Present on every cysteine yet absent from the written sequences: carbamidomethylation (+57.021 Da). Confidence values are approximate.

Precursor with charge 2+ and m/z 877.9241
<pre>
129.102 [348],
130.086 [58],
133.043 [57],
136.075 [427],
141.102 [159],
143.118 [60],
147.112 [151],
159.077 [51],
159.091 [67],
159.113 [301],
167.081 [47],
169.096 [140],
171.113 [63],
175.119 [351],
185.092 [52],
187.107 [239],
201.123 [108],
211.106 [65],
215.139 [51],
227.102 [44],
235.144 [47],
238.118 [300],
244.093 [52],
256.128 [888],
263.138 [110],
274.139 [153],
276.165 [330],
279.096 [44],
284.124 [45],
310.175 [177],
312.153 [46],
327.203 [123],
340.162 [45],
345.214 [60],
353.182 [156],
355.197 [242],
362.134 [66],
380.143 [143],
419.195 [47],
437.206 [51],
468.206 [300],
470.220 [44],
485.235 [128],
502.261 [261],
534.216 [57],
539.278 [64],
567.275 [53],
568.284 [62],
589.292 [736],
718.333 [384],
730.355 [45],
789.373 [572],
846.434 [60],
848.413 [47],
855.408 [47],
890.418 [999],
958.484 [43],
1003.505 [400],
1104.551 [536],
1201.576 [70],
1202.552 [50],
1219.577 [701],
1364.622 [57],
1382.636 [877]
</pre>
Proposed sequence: VSSVYDTLTAESPETR [0.99]
PTMs: none
Chemical formula: C74H119N19O30
Precursor mass error: -1.9 ppm
Explained intensity: 75%
Cleavages seen: 13 of 15
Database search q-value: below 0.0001
Ion assignments: 136.075: immonium Y, 159.113: a2, 167.081: int. SP-H2O, 169.096: b2-H2O, 175.119: y1, 185.092: int. SP, 187.107: b2, 215.139: int. TL, 227.102: int. PE, 235.144: int. VY-CO, 256.128: b3-H2O, 263.138: int. VY, 274.139: b3, 276.165: y2, 279.096: int. YD, 355.197: b4-H2O, 362.134: int. YDT-H2O, 380.143: int. YDT, 485.235: y4-NH3, 502.261: y4, 589.292: y5, 718.333: y6, 789.373: y7, 890.418: y8, 1003.505: y9, 1104.551: y10, 1201.576: y11-H2O, 1202.552: y11-NH3, 1219.577: y11, 1364.622: y12-H2O, 1382.636: y12

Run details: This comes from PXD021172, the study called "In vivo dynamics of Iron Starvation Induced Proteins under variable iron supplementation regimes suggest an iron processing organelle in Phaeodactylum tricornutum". Sample: Phaeodactylum tricornutum. Experimental condition: material: cells. Digestion: trypsin. Spectrometer: Q Exactive Plus.